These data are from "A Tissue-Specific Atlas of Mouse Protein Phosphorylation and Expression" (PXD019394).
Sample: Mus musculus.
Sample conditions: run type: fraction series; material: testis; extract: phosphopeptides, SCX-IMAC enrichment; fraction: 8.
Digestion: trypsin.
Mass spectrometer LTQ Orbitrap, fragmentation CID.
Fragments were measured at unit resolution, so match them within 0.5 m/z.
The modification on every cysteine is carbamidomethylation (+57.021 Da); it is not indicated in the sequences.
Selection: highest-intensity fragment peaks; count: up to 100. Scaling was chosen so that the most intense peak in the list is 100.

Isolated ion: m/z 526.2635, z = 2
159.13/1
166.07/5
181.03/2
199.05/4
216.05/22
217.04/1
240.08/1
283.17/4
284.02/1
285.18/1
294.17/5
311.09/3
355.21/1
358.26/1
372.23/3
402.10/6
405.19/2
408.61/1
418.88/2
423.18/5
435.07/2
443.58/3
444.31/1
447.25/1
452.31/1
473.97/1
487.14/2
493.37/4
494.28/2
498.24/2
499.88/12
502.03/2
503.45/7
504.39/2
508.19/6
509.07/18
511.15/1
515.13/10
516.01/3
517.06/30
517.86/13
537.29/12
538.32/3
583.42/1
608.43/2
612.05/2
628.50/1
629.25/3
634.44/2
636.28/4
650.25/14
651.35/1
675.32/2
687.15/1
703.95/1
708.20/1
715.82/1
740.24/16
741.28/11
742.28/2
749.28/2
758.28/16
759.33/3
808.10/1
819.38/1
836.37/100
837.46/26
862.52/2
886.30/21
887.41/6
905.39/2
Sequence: SQWLNEKF (99%)
Elemental formula: C49H70N12O14; Monoisotopic mass: 1050.5134 Da; Error: -0.9 ppm; Backbone bonds with an ion: 6 of 7; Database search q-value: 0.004; Stretches of unproven order: S1-Q2
Peaks accounted for: 166.07: y1; 294.17: y2; 423.18: y3; 537.29: y4; 650.25: y5; 836.37: y6; 418.88: y6²⁺; 216.05: b2; 402.10: b3; 515.13: b4; 629.25: b5; 758.28: b6; 886.30: b7; 405.19: y3-H2O; 199.05: b2-NH3; 740.24: b6-H2O; 517.06: precursor-H2O²⁺; 516.01: b4 13C; 538.32: y4 13C; 651.35: y5 13C; 759.33: b6 13C; 837.46: y6 13C; 887.41: b7 13C